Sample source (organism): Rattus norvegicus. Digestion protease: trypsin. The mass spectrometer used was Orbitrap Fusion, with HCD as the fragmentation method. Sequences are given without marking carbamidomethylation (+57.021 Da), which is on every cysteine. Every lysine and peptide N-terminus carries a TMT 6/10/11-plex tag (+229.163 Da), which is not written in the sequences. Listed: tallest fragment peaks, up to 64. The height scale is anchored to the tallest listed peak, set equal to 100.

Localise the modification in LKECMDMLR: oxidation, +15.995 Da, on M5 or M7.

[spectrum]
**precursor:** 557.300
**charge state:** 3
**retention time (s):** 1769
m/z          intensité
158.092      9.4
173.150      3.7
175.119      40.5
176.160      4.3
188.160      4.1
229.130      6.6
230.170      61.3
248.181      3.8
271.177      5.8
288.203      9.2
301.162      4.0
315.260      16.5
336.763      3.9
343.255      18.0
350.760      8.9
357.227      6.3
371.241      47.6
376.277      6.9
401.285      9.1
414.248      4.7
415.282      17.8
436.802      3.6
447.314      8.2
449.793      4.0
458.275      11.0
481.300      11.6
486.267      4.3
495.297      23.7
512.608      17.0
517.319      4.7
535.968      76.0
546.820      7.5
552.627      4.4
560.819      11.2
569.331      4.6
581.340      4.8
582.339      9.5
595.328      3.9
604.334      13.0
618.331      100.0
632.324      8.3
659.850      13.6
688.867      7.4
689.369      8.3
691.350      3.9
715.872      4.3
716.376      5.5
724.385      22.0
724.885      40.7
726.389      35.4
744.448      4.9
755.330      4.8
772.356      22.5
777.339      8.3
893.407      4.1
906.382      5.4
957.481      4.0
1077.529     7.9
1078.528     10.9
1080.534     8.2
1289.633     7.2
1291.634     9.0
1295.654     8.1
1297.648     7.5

Result: site M7, LKECMDM[+15.9949]LR. With the modification on M7 there is a fit to b5++ at 560.819 and b6++ at 618.331; with it on M5 there is not.

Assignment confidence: 0.95
Peak assignments: y1-NH3 = 158.092, y1 = 175.119, intact tag = 230.170, y2-NH3 = 271.177, y2 = 288.203, a1 = 315.260, b1 = 343.255, b2++ = 350.760, y3-CH4SO = 371.241, b3++ = 415.282, y4-CH4SO = 486.267, b4++ = 495.297, precursor-CH4SO+++ = 535.968, b5++ = 560.819, b6++ = 618.331, y6-CH4SO = 777.339, y7-CH4SO = 906.382